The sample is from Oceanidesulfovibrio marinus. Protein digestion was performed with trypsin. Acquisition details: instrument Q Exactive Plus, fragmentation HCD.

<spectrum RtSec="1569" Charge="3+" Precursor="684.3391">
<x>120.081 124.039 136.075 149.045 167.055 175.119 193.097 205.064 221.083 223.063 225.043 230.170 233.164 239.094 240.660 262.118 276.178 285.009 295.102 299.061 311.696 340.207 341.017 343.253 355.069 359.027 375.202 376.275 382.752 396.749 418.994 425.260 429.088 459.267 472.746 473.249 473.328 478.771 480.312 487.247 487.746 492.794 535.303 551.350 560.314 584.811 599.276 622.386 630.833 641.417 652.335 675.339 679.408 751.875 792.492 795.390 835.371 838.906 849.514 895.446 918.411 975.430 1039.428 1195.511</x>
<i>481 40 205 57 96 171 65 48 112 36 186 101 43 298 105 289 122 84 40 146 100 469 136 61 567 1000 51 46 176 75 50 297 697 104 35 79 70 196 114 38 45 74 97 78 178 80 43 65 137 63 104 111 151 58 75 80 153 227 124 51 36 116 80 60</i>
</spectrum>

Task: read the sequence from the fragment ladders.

Precursor record: m/z 684.3391 | charge 3+ | neutral mass 2049.995 Da.

From a start of water plus a proton (19.018), the y ions read from the C-terminal end:
y1 175.119: +156.101 = R
y? 459.267: +284.148 = possibly Q + R
y? 560.314: +101.047 = T
y? 675.339: +115.025 = D
y? 835.371: +160.032 = C(+57.02)
y? 1039.428: +204.057 = possibly G + M(+15.99)
The whole peptide (MH+) lies 1011.57 above the last y ion, matching a gap that this step does not resolve

b series, N-terminal end first, starting from the mass of a proton (1.007):
b1 343.253: +342.246 = L/I with the terminal +229.16
b2 480.312: +137.059 = H
b3 551.350: +71.038 = A
b4 622.386: +71.036 = A
b5 679.408: +57.022 = G
b6 792.492: +113.084 = L/I
b7 849.514: +57.022 = G

Between the cleavages of b 849.514 and y 1039.428, by the precursor mass: 163.07 = Y

So far the sequence reads [+229.1629]-LHAAGLGY[gap 204.057]C[+57.0215]DT[gap 284.148]R, with masses in place of the unread parts. L is written for L/I.

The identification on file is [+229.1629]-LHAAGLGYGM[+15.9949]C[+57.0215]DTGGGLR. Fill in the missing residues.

204.057 Da is GM[+15.9949], whose residues add up to 204.057.
284.148 Da is GGGL, whose residues add up to 284.148.
The whole peptide comes to 2049.993 Da, against 2049.995 measured.

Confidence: 0.99
Labelled peaks:
Y immonium: 136.075
y1: 175.119
cleaved tag: 230.170
b2++: 240.660
b3++: 276.178
b4++: 311.696
b5++: 340.207
b1: 343.253
b6++: 396.749
b7++: 425.260
y5: 459.267
b2: 480.312
b9++: 535.303
b3: 551.350
y6: 560.314
b4: 622.386
y7: 675.339
b5: 679.408
b6: 792.492
y8: 835.371
b7: 849.514
y9-CH4SO: 918.411
y10-CH4SO: 975.430
y10: 1039.428
y12-CH4SO: 1195.511